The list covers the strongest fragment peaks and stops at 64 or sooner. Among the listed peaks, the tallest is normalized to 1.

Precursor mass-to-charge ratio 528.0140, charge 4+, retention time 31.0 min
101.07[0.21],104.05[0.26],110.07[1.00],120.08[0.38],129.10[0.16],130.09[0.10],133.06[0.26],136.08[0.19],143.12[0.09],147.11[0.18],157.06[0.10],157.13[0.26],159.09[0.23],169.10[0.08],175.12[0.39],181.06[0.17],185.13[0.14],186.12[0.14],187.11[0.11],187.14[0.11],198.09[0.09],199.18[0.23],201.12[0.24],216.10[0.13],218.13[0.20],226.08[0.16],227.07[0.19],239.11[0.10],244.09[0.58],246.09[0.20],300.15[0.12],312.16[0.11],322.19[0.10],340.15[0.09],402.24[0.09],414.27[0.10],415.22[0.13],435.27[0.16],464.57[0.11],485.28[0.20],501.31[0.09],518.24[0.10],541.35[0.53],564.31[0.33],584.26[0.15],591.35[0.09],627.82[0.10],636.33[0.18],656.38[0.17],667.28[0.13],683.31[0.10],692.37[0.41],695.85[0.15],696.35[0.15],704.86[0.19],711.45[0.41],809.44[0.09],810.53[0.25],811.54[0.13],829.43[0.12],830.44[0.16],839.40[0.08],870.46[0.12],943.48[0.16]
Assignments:
175.12  y1 +R
322.19  y2 +F
435.27  y3 +I
564.31  y4 +E
692.37  y5 +Q
829.43  y6 +H
415.22  y6^2
943.48  y7 +N
636.33  y10^2 +TNI
704.86  y11^2 +H
244.09  b2 +QD
627.82  y10-NH3^2
695.85  y11-H2O^2
696.35  y11-NH3^2
226.08  b2-H2O
227.07  b2-NH3
340.15  b3-NH3
683.31  b6-H2O
518.24  b9-H2O^2
101.07  a1
216.10  a2
239.11  int(HT)
246.09  int(MN)
104.05  Imm-M
110.07  Imm-H
120.08  Imm-F
Call: QDIMNVHTNINHQEIFR
Confidence: firm
Also possible: none
Modified residues: none
Precursor mass error: +2.2 ppm
Cleavages seen: 10 of 16
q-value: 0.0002
Residues the ladder does not order: Q1-D2, I3-V6, T8-I10
Apparently also in the isolation window: AIDVDGVPLR, 2+, precursor 527.80. Ions: b2 185.13, b3 300.15, y5 541.35, y6 656.38, y8 870.46

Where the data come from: Peptides were generated by digestion with trypsin. Instrument: Q Exactive.